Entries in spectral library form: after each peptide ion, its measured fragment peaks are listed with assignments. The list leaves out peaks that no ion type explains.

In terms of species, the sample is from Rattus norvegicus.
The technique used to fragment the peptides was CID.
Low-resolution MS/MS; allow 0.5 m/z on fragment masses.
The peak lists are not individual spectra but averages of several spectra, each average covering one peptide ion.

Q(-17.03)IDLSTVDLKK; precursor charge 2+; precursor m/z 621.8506
129.10;2 "y1-H2O"
147.13;2 "y1"
197.13;5 "a2"
225.13;5 "b2"
275.20;7 "y2"
312.17;3 "a3"
340.17;14 "b3"
388.30;12 "y3"
395.77;2 "y7++"
425.23;17 "a4"
452.30;13 "y8++"
453.23;23 "b4"
503.33;15 "y4"
509.80;8 "y9++"
522.27;7 "b5-H2O"
540.27;12 "b5"
602.37;19 "y5"
685.40;2 "y6-H2O"
703.47;40 "y6"
722.37;12 "b7-H2O"
772.43;7 "y7-H2O"
790.47;100 "y7"
903.57;9 "y8"
1018.60;7 "y9"
ID confidence: high, 99%

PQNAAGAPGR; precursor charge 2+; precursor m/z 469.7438
175.13;6 "y1"
198.13;9 "a2"
226.13;27 "b2"
312.20;34 "a3"
323.13;5 "b3-NH3"
329.17;16 "y3"
340.17;13 "b3"
394.17;3 "b4-NH3"
400.23;6 "y4"
411.17;5 "b4"
457.30;41 "y5"
528.33;34 "y6"
599.40;39 "y7"
696.33;14 "y8-NH3"
713.33;100 "y8"
841.47;23 "y9"
ID confidence: high, 99%

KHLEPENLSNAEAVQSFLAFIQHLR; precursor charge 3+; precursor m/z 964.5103
175.13;6 "y1"
249.13;5 "b2-NH3"
266.17;14 "b2"
288.23;7 "y2"
362.20;15 "b3-NH3"
408.27;22 "y3-NH3"
425.27;21 "y3"
481.27;9 "b8++ or y12-H2O+++"
508.33;26 "b4"
553.33;32 "y4"
572.90;10 "y9++ or b10-H2O++"
617.37;19 "b11++"
666.40;38 "y5"
717.40;36 "b13++"
766.93;25 "b14++"
813.53;52 "y6"
884.57;100 "y7"
997.67;62 "y8"
1144.77;36 "y9"
1162.70;13 "b10"
ID confidence: high, 99%